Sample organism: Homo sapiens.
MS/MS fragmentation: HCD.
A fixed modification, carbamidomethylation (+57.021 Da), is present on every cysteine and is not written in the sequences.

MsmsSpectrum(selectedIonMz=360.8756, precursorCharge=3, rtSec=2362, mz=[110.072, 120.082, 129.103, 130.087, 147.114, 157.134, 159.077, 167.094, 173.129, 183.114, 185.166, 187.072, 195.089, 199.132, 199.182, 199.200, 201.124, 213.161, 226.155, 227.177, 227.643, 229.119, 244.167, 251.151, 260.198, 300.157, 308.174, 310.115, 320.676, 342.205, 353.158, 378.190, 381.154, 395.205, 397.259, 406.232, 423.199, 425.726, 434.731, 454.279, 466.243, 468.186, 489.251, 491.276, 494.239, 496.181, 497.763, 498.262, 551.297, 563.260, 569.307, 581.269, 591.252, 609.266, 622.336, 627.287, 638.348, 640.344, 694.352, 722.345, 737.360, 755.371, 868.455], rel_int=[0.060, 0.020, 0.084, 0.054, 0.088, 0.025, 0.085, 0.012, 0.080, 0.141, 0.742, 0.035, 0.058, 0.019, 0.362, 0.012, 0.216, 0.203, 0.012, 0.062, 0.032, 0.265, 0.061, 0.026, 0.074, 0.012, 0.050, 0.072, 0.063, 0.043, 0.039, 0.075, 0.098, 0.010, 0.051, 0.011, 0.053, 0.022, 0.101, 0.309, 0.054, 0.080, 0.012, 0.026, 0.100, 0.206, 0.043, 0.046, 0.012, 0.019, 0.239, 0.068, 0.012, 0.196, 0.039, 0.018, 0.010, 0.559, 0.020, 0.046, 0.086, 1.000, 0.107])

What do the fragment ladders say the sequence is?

The precursor at m/z 360.8756 with charge 3+ has a neutral mass of 1079.605 Da.

Reading from the C-terminal end, the y series starts at water plus a proton (19.018):
y1 147.114: +128.096 = K
y2 260.198: +113.084 = L/I
y3 397.259: +137.061 = H
y4 454.279: +57.020 = G
y5 569.307: +115.028 = D
y6 640.344: +71.037 = A
y7 755.371: +115.027 = D
y8 868.455: +113.084 = L/I
Last y -> MH+ (whole peptide): 212.16 = a gap, perhaps L/I + V

Partial sequence: <gap 212.16>LDADGHLK. Any L could be I.

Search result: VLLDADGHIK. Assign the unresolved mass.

Gap 212.16 -> VL (212.152)
Peptide mass: 1079.598 Da (calculated).

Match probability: 0.99
Peak identities:
* 110.072 = immonium H
* 129.103 = y1-H2O
* 130.087 = y1-NH3
* 147.114 = y1
* 159.077 = int DA-CO
* 167.094 = int GH-CO
* 185.166 = a2
* 187.072 = int DA
* 195.089 = int GH
* 199.132 = y3^2
* 199.182 = int LL-CO
* 201.124 = int LD-CO
* 213.161 = b2
* 227.177 = int LL
* 227.643 = y4^2
* 229.119 = int LD
* 251.151 = int HI
* 260.198 = y2
* 300.157 = int LDA
* 308.174 = int GHI
* 310.115 = int DGH
* 320.676 = y6^2
* 342.205 = int LLD
* 378.190 = y7^2
* 381.154 = int ADGH
* 397.259 = y3
* 423.199 = int DGHI
* 425.726 = y8-H2O^2
* 434.731 = y8^2
* 454.279 = y4
* 491.276 = y9^2
* 551.297 = y5-H2O
* 569.307 = y5
* 622.336 = y6-H2O
* 640.344 = y6
* 737.360 = y7-H2O
* 755.371 = y7
* 868.455 = y8